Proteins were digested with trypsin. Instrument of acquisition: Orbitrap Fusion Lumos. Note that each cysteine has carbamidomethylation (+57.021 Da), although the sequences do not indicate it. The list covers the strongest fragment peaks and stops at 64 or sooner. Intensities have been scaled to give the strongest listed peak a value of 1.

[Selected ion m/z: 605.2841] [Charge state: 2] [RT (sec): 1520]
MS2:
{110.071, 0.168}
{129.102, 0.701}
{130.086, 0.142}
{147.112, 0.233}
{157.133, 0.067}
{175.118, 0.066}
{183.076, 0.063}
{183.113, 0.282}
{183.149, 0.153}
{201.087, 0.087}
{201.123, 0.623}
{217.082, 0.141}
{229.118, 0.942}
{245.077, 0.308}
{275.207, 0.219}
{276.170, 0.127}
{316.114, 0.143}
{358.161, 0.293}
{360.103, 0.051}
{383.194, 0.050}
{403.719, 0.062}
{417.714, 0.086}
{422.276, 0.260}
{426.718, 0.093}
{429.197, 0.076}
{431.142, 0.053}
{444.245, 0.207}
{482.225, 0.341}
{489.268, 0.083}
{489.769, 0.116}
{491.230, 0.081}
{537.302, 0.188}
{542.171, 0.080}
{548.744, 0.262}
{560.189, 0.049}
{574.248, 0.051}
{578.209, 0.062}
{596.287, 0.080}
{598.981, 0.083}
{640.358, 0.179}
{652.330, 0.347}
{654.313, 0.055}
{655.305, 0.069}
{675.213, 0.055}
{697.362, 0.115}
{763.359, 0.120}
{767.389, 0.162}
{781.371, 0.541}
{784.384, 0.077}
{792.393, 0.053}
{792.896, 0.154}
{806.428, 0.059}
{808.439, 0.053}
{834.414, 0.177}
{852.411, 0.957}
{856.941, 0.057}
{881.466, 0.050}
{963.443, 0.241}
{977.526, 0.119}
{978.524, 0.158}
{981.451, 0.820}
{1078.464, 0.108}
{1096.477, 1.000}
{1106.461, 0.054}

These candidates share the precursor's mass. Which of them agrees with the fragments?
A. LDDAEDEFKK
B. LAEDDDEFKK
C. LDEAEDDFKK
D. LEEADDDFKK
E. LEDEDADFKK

Answer: C, LDEAEDDFKK.

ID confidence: confident
Fragment ions: 147.11 [y1], 275.21 [y2], 422.28 [y3], 537.30 [y4], 652.33 [y5], 781.37 [y6], 852.41 [y7], 981.45 [y8], 491.23 [y8^2], 1096.48 [y9], 548.74 [y9^2], 229.12 [b2], 358.16 [b3], 429.20 [b4], 129.10 [y1-18], 130.09 [y1-17], 763.36 [y6-18], 963.44 [y8-18], 482.23 [y8-18^2], 1078.46 [y9-18], 201.12 [a2], 183.08 [EA-18 internal], 201.09 [EA internal], 217.08 [DE-28 internal], 245.08 [DE internal], 276.17 [FK internal], 316.11 [DEA internal], 360.10 [EDD internal], 431.14 [AEDD internal]